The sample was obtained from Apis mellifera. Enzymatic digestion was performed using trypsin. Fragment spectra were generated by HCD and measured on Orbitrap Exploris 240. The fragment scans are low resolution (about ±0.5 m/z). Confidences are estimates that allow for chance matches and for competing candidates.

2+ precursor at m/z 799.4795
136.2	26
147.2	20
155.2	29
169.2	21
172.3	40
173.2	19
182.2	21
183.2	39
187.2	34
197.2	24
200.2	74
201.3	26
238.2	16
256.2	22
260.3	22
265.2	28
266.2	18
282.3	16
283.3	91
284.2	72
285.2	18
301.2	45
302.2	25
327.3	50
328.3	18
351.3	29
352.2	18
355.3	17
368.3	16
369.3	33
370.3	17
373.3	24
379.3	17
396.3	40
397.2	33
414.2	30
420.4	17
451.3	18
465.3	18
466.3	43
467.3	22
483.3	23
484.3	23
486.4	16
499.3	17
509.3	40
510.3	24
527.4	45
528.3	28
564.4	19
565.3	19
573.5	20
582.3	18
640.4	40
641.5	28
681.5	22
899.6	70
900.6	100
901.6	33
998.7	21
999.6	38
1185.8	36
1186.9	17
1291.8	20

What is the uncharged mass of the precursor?
1596.944 Da [(m/z − 1.00728) × 2].

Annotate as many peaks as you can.
283.3,b3-H2O
200.2,b2
899.6,y9
301.2,b3
172.3,a2
396.3,b4-H2O
183.2,b2-NH3
414.2,b4
373.3,y3
484.3,b5-NH3
483.3,b5-H2O
260.3,y2
681.5,b7-H2O
182.2,b2-H2O
998.7,y10
147.2,y1
573.5,y5
582.3,b6-H2O
355.3,y3-H2O
486.4,y4

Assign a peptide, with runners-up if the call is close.
- QATISVVPSAASLIIK, confident

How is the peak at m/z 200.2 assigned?
The signal at m/z 200.2 is annotated b2: the first 2 residues (QA), charge 1+.

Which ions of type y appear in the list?
y1, y2, y3, y4, y5, y9 and y10.